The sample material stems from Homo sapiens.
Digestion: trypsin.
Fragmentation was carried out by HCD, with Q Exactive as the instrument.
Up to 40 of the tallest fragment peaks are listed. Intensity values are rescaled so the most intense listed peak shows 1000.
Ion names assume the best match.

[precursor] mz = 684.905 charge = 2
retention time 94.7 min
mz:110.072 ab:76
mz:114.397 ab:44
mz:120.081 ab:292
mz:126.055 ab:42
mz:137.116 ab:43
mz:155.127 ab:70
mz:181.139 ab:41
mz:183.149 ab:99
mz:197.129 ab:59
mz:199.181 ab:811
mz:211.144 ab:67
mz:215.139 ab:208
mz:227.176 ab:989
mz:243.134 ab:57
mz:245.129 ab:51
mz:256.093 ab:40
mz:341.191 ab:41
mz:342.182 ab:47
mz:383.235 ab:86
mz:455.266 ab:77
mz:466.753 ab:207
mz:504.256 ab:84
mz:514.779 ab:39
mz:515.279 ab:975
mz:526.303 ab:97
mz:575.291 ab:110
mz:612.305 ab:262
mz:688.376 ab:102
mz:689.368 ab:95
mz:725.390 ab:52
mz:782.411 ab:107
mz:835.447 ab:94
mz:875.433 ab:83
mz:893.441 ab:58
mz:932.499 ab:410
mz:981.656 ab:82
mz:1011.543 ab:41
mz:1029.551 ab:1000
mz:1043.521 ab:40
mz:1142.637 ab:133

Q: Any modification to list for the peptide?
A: Yes, the following: a heavy SILAC label on K12.

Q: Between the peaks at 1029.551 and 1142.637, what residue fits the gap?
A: The two peaks differ by 113.086; this matches leucine or isoleucine (L/I), residue mass 113.084.

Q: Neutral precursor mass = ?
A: Mass (neutral) 1367.795 Da, computed as (m/z − 1.00728) × 2.

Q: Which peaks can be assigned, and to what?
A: y(1) 155.127, y(3) 341.191, y(4) 504.256, y(5) 575.291, y(6) 688.376, y(7) 835.447, y(8) 932.499, y(8)++ 466.753, y(9) 1029.551, y(9)++ 515.279, y(10) 1142.637, b(2) 227.176, y(1)-H2O 137.116, y(9)-H2O 1011.543, a(2) 199.181, int. IP-CO 183.149, int. IP 211.144, int. PF 245.129, int. PPF 342.182, int. IPPF 455.266, int. PPFLA 526.303, int. PPFLAY 689.368, imm(F) 120.081

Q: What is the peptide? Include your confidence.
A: IIIPPFLAYGEK(+8), 99%